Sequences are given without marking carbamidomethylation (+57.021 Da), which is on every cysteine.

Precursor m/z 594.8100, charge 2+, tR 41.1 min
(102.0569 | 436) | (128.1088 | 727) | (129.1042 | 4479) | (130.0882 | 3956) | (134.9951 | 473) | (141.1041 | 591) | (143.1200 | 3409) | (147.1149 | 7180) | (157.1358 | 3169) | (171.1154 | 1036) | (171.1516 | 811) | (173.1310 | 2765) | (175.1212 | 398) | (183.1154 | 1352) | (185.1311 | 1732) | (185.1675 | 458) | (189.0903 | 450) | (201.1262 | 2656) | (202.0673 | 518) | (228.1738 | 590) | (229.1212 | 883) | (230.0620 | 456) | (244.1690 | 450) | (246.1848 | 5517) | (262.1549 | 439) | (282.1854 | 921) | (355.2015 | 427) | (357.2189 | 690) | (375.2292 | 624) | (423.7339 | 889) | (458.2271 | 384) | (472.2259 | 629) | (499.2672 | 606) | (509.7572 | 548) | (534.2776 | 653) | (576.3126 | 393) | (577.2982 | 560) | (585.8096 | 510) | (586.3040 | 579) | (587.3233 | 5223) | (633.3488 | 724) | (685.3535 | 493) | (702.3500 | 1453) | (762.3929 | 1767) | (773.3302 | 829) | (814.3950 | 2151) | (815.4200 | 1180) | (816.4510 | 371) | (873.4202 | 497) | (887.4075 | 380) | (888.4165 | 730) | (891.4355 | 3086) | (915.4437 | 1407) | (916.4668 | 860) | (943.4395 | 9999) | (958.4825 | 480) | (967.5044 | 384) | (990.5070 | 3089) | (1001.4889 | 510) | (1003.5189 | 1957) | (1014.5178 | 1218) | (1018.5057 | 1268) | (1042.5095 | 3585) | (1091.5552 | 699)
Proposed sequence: GLGDRWEEVK [99%]
Modified residues: none
Elemental formula: C52H81N15O17
Precursor error: +10.1 ppm
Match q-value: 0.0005
Peptide ends: one end was not made by the enzyme
Peak annotations:
102.0569	imm E
129.1042	y1-18
130.0882	y1-17
143.1200	a2
147.1149	y1
171.1154	b2
201.1262	internal-EV-28
228.1738	y2-18
229.1212	internal-EV
246.1848	y2
357.2189	y3-18
375.2292	y3
423.7339	y6(2+)
472.2259	b8(2+)
499.2672	b5
509.7572	y8(2+)
585.8096	precursor-18(2+)
586.3040	precursor-17(2+)
685.3535	b6
814.3950	b7
915.4437	a8
943.4395	b8
1001.4889	y8-17
1014.5178	a9
1018.5057	y8
1042.5095	b9

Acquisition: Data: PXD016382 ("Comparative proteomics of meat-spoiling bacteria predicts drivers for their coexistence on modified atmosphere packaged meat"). Sample details: material: bacterial cells; medium: meat simulation medium; time: exponential growth phase. The digest was prepared with trypsin. The fragmentation method was HCD, and the measurements were made on Q Exactive HF-X.